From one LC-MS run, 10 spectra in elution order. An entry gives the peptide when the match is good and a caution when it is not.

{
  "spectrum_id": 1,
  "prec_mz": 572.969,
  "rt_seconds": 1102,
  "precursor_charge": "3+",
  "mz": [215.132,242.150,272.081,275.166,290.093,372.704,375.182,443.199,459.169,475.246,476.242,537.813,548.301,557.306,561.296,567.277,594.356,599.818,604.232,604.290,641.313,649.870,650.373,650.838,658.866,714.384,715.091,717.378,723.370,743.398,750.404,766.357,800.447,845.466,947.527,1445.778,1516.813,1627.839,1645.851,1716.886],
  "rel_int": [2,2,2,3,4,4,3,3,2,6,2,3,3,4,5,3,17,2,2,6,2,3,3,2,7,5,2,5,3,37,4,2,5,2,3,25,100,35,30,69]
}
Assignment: not identified

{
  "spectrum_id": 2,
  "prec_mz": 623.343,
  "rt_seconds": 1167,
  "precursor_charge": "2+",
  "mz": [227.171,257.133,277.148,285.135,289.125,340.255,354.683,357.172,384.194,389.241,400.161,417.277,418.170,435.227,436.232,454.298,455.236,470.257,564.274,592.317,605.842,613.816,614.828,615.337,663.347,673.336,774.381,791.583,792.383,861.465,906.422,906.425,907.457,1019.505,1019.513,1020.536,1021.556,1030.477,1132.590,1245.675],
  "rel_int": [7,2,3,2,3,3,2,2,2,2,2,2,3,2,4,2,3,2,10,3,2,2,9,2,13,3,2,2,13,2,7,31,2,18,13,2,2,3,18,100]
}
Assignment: no peptide assigned

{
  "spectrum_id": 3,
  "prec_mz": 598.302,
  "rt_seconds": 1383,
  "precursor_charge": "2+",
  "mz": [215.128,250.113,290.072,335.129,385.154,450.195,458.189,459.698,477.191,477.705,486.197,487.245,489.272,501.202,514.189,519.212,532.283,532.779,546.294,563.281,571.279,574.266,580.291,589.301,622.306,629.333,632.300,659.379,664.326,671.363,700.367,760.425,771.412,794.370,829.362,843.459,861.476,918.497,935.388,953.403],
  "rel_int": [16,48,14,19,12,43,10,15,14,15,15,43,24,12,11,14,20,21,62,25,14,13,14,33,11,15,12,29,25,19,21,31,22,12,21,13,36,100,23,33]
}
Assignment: [Carbamidomethyl]-GYGTTLGNSLR (likely)
Matched peaks: a2 250.113; b3 335.129; y4 489.272; b5-H2O 519.212; y10-H2O++ 532.283; y10-NH3++ 532.779; y5 546.294; prec-H2O++ 589.301; b6-H2O 632.300; y6 659.379; y7 760.425; y8-H2O 843.459; y8 861.476; y9 918.497

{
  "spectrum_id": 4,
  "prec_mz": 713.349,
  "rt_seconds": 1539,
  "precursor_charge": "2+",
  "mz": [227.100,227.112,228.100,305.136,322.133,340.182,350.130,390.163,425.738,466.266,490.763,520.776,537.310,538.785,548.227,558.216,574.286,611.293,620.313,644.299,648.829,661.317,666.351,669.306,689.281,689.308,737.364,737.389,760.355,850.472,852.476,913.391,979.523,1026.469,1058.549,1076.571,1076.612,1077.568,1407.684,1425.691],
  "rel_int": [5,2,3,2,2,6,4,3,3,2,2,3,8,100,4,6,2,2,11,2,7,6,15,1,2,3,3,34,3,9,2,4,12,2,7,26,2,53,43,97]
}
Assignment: unassigned

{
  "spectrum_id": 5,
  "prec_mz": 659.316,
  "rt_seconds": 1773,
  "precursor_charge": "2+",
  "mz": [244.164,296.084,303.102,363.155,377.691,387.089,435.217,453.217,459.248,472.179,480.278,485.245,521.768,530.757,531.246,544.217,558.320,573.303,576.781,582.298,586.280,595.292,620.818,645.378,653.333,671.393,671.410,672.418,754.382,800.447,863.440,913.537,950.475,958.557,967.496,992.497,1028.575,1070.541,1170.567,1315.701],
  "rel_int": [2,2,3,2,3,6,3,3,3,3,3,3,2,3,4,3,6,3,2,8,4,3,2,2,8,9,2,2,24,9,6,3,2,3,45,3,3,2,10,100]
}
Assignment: EC[Carbamidomethyl]DLEIVSQPK (near certain)
Explained intensity: 16%
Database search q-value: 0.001
Matched peaks: y2 244.164; b3-H2O 387.089; y4 459.248; y5 558.320; y10-NH3++ 586.280; y6 671.410; y7 800.447; y8 913.537; y9 1028.575; y10-H2O 1170.567

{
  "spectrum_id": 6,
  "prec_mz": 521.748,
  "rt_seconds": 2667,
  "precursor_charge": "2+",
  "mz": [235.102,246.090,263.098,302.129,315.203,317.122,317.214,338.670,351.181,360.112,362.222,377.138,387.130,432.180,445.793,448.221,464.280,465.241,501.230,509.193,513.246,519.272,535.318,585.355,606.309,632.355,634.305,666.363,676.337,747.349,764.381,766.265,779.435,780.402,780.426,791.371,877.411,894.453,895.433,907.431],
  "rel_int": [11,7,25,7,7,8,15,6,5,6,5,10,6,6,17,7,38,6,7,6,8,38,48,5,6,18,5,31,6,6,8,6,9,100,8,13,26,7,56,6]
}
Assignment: FDNMAFGLK (near certain)
Explained intensity: 65%
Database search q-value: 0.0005
Matched peaks: a2 235.102; int(NM) 246.090; b2 263.098; int(NMA) 317.122; y3 317.214; b3-NH3 360.112; b3 377.138; y8++ 448.221; y4 464.280; prec-NH3++ 513.246; y5 535.318; y6 666.363; b7-NH3 766.265; y7 780.402; y8-H2O 877.411; y8 895.433

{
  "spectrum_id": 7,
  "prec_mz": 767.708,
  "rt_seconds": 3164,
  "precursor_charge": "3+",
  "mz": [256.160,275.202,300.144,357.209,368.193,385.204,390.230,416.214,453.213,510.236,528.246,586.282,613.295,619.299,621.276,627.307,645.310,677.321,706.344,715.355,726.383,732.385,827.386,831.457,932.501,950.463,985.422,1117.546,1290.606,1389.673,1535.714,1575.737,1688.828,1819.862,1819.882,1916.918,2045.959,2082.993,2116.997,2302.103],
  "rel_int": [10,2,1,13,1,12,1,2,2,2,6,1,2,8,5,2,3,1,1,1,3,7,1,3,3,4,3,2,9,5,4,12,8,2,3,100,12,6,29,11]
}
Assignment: AIAEPMLGEVGDDATVINDDKK (near certain)
Explained intensity: 83%
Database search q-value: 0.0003
Matched peaks: b3 256.160; y2 275.202; a4 357.209; b4 385.204; y3 390.230; int(PMLGE) 528.246; b6 613.295; y5 619.299; y6-NH3 715.355; b7 726.383; y6 732.385; y7 831.457; y8 932.501; y18-NH3++ 950.463; y12 1290.606; y13 1389.673; y15 1575.737; y16 1688.828; y17 1819.882; y18 1916.918; y19 2045.959; y20 2116.997

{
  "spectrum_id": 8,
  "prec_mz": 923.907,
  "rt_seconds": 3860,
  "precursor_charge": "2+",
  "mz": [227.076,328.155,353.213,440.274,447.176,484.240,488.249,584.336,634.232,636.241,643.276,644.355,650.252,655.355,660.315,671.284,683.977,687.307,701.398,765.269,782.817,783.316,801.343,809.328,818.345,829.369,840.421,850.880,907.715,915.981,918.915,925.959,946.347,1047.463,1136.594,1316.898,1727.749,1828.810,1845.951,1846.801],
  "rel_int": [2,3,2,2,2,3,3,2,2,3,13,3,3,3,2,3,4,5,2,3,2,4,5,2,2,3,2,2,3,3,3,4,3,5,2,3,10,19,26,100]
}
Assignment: LGIENC[Carbamidomethyl]LMDGTWEHAT (likely)
Matched peaks: y3 328.155; y5 643.276; b6 687.307; y7 801.343; b15 1727.749; prec 1846.801

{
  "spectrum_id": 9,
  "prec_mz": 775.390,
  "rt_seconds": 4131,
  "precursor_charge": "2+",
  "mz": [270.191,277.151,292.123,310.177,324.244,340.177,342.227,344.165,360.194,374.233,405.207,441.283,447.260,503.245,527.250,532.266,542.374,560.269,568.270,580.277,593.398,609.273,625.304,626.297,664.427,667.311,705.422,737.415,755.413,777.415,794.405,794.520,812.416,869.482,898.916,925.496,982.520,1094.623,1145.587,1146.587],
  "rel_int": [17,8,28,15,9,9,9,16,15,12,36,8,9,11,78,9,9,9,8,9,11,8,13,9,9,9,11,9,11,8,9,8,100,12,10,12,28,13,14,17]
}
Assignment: [Carbamidomethyl]-AYLYGLPIEYYK (toss-up)
Matched peaks: y2 310.177; b3 405.207; int(LYGL) 447.260; int(PIEY) 503.245; b4 568.270; b5 625.304; y6-H2O 794.405; y6 812.416; y7 925.496; y8 982.520; y9 1145.587; y9 isotope 1146.587

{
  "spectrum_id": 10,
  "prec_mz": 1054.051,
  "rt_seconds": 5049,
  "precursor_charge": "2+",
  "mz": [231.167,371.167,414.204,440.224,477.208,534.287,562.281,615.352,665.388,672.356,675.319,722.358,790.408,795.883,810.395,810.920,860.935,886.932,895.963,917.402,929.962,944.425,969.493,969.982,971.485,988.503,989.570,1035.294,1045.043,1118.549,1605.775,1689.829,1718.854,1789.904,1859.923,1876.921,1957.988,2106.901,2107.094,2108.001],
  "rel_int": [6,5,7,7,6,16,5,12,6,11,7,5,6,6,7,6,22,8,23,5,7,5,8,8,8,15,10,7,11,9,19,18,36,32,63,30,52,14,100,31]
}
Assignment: AVWGFNGTERPGAVYLASVL (very likely)
Explained intensity: 64%
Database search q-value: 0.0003
Matched peaks: y2 231.167; int(ERPG) 440.224; y6 665.388; b6 675.319; b17-NH3++ 886.932; b18-H2O++ 929.962; b9-H2O 944.425; b19++ 988.503; y10 989.570; prec-H2O++ 1045.043; b10 1118.549; b15 1605.775; b16 1718.854; b17 1789.904; b18-NH3 1859.923; b18 1876.921; b19-H2O 1957.988; prec 2107.094

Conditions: The proteins were cleaved with trypsin.